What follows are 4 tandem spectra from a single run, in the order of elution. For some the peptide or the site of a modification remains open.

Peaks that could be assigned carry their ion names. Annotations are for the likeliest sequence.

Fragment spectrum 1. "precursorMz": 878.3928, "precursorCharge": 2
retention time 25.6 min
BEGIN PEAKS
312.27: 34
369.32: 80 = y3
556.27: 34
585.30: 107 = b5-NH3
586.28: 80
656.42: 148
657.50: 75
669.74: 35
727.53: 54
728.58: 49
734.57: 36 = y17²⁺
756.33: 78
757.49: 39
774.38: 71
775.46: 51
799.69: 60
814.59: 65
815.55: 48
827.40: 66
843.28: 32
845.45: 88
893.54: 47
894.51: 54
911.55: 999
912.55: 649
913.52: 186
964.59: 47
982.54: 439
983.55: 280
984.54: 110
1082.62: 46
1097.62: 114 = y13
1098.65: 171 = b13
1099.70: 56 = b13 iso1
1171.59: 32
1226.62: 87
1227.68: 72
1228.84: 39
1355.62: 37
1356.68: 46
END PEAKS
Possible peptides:
1) (+42.01)-MDELAGGGGGGPGM(+15.99)AAPPR - low
2) ATKGGLGGYGSGDSEDER - very low
More than one peptide fits the precursor and some of the fragments.

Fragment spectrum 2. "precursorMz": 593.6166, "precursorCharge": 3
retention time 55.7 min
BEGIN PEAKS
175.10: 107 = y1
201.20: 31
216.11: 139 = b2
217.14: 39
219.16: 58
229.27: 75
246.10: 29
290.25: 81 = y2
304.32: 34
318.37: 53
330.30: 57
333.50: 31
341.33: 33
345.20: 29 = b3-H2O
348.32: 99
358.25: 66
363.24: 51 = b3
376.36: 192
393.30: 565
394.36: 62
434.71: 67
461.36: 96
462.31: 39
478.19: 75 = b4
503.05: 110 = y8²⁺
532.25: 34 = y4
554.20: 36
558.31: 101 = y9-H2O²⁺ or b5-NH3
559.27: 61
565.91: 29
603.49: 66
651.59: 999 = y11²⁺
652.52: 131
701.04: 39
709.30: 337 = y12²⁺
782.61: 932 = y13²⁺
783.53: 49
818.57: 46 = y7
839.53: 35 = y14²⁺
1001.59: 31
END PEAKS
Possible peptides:
1) TNFDPAEWGTKIEDR - high

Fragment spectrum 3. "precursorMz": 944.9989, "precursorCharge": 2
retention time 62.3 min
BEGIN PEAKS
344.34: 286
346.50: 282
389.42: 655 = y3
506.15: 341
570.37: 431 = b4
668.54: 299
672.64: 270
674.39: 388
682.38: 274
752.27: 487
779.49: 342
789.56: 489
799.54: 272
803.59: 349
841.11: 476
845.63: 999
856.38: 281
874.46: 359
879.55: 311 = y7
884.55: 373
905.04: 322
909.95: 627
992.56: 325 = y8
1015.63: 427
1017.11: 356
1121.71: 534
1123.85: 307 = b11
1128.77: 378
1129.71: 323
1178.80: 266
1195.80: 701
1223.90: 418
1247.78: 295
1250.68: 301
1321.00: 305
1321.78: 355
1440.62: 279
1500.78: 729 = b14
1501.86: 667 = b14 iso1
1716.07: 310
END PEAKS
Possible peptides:
1) SYYRGAAGALLVYDITR - fairly high

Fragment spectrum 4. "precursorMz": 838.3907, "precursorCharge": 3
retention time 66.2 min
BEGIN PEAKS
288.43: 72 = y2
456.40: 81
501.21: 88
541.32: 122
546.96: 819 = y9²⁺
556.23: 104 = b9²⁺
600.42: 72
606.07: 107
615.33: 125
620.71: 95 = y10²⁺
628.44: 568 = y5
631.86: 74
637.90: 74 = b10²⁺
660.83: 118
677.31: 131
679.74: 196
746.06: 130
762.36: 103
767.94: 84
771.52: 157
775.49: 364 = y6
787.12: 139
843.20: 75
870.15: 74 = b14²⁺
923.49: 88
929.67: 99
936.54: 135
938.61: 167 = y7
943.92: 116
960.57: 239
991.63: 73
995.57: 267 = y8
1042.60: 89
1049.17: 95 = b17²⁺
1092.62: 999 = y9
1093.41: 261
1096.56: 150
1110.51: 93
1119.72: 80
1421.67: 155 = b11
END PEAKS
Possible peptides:
1) M(+15.99)DQLYQGKMYFPGYFPNELR - low
2) MDQLYQGKM(+15.99)YFPGYFPNELR - low
Positional isomers that this scan does not fully resolve.

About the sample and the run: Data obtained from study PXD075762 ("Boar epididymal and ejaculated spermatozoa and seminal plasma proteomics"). Organism(s): Sus scrofa domesticus. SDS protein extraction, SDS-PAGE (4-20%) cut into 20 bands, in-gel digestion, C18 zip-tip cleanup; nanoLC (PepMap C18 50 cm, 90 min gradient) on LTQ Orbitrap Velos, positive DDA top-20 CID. Recorded for this sample: strain: Pietrain; material: epididymal spermatozoa; health: mature fertile; fraction: gel band 15; extract: SDS extraction, SDS-PAGE in-gel tryptic digest. Digest: trypsin. Data were collected with CID fragmentation on LTQ Orbitrap Velos. Low-resolution MS/MS; allow 0.5 m/z on fragment masses.